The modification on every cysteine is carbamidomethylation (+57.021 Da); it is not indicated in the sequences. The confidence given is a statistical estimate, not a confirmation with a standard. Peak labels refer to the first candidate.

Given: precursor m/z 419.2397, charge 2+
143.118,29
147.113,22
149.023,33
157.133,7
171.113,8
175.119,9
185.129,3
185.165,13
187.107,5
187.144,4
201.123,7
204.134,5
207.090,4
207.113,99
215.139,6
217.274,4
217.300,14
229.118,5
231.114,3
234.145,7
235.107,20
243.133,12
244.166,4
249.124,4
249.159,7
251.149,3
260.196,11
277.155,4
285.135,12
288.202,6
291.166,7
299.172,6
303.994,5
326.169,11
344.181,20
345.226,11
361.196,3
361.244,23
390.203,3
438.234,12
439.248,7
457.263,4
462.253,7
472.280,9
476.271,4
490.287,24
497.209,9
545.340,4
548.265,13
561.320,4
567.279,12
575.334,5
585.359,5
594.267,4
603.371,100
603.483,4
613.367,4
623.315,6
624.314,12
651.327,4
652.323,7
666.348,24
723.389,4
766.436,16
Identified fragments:
147.113: y1 +K
260.196: y2 +L
361.244: y3 +T
490.287: y4 +E
603.371: y5 +L
766.436: y6 +Y
235.107: b2 +AY
472.280: y4-18
585.359: y5-18
207.113: a2
187.144: int TL-28
215.139: int TL
243.133: int LE
249.159: int YL-28
277.155: int YL
326.169: int LET-18
344.181: int LET
457.263: int LETL
Sequences that fit:
1. AYLETLK (0.99)
Mods: none; Elemental formula: C39H64N8O12; Theoretical neutral mass: 836.4644 Da; Precursor error: +0.6 ppm; Bonds covered: 6 of 6; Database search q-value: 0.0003; Protein match: Utrophin (UTRN, A0AAA9TJR2); Location: 916-922; Protein's organism: Bos taurus; Measured neutral mass: 836.465 Da; Order not fixed by the main ion series: none

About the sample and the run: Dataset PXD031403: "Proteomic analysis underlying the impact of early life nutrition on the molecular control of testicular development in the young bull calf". organism=Bos taurus. Sample details: material: testes parenchyma. The peptides come from proteins digested with trypsin. MS/MS on Q Exactive, fragmentation by HCD.